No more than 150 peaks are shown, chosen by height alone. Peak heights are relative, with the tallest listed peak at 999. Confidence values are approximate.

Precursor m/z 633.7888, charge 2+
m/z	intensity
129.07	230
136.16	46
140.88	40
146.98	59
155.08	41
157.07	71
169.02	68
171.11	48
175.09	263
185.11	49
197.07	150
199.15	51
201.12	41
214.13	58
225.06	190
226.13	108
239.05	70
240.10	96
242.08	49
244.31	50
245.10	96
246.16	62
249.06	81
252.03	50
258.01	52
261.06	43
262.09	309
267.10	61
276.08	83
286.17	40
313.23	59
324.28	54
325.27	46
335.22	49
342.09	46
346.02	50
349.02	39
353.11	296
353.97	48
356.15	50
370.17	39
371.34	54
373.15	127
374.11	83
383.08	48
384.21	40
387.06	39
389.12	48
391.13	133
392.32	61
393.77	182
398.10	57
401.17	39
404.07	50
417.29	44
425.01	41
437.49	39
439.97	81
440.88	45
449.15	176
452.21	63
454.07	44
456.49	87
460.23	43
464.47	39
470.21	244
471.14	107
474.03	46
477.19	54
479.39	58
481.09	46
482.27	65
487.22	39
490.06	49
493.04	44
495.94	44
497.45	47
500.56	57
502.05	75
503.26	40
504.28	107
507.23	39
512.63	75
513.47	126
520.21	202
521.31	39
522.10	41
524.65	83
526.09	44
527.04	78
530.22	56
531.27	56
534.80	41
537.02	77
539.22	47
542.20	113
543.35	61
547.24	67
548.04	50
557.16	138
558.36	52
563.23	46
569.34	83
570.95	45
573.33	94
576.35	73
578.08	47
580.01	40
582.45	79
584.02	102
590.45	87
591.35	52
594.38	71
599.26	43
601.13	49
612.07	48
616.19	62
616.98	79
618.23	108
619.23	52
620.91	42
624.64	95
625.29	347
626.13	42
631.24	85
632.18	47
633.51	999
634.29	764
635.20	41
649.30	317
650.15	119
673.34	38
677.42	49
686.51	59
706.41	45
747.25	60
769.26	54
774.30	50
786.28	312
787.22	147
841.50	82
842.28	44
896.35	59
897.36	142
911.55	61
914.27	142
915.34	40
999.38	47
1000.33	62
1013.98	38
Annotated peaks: y5 (649.30), y6 (786.28), y2 (262.09), b3 (353.11), y1 (175.09), y4 (520.21), b2 (225.06), y6 2+ (393.77), a2 (197.07), y6 M+1 (787.22), y7 (914.27), y3 (391.13), y5 M+1 (650.15), b5 (618.23), y2-NH3 (245.10), y1-H2O (157.07), b6 (747.25), b5 M+1 (619.23), b3 M+1 (353.97), b4 (481.09), y7 M+1 (915.34), y4 M+1 (521.31)
Possible identities:
1. [Gln->pyro-Glu]-QLQQHEEESR (0.99)
Modifications: cyclisation to pyroglutamate on the N-terminus; Molecular formula: C51H79N17O21; Precursor mass error: -0.5 ppm; Intensity explained: 25%; Backbone bonds with an ion: 8 of 9; From protein: Small ribosomal subunit protein mS31 (Mrps31, B0BN56); Protein's organism: Rattus norvegicus; Order taken from the database: Q1-L2

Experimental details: The sample comes from Rattus norvegicus. The instrument in this experiment was Orbitrap Fusion Lumos. Fragment m/z values are accurate only to about 0.5.